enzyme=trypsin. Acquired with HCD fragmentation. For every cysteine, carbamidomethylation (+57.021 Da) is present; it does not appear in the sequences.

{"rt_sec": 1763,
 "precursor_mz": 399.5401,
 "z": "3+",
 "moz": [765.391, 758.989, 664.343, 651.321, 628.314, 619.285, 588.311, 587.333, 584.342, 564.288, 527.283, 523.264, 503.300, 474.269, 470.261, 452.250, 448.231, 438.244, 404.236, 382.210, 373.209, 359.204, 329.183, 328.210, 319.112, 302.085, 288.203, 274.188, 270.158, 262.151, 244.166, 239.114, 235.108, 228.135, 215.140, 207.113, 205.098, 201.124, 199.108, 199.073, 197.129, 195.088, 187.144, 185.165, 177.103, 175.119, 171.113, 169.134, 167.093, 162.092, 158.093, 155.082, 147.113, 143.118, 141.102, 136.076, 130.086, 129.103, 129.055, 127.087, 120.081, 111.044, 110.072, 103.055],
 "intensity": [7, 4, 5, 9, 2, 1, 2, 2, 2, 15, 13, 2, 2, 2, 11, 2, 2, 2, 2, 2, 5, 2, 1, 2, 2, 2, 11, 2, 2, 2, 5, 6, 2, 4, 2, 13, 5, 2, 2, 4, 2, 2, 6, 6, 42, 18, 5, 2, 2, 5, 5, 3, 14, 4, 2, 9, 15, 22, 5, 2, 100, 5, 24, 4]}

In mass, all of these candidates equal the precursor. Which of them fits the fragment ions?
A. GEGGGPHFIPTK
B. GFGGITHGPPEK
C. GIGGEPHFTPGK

B fits best. Compare the matched b and y ions: 1 for A, 7 for B and 3 for C.

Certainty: 99%
Fragment ions: imm. H 110.072 | imm. F 120.081 | int. GP-CO 127.087 | y1-H2O 129.103 | y1-NH3 130.086 | int. GI-CO 143.118 | y1 147.113 | int. GP 155.082 | int. HG-CO 167.093 | int. GI 171.113 | a2 177.103 | int. IT-CO 187.144 | int. HG 195.088 | int. IT-H2O 197.129 | b2 205.098 | int. IT 215.140 | int. GGI 228.135 | int. TH 239.114 | int. GGIT 329.183 | y3 373.209 | y4-H2O 452.250 | y4 470.261 | y5 527.283 | y6 664.343 | y7 765.391